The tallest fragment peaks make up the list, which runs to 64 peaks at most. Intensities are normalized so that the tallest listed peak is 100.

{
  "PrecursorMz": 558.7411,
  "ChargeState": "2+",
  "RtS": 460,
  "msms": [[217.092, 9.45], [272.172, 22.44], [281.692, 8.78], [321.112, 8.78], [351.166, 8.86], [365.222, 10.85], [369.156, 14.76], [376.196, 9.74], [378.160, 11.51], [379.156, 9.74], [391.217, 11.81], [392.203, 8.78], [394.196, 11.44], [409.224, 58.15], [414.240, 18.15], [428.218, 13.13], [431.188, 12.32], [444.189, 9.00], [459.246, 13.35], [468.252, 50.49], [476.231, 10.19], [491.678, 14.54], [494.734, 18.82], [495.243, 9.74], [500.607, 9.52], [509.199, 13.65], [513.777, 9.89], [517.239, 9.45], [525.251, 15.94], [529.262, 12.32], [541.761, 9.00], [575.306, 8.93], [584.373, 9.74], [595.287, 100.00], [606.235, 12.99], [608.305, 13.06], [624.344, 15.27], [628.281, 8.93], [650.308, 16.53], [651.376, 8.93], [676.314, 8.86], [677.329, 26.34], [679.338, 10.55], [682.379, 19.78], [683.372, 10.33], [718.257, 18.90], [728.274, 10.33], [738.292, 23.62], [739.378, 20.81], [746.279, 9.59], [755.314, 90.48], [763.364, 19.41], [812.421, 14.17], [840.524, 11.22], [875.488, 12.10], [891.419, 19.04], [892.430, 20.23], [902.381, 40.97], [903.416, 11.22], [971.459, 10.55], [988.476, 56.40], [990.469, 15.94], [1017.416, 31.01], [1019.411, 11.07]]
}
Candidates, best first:
* VDFC[+57.0215]ADHPR (0.99)
Modifications: carbamidomethylation on C4; Calculated monoisotopic mass: 1115.4818 Da; Precursor error: -12.7 ppm; Intensity explained: 30%; Neutral mass: 1115.468 Da; Order not shown by the fragments: V1-D2, A5-D6, H7-R9
Peak labels: 369.156 y6-H2O++, 378.160 y6++, 391.217 y3-H2O+, 409.224 y3+, 595.287 y5+, 738.292 y6-NH3+, 755.314 y6+, 902.381 y7+

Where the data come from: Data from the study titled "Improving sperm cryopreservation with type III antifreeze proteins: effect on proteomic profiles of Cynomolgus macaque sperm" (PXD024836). Sample details: organism: Macaca fascicularis; material: sperm. Digested with trypsin. Acquired on timsTOF Pro.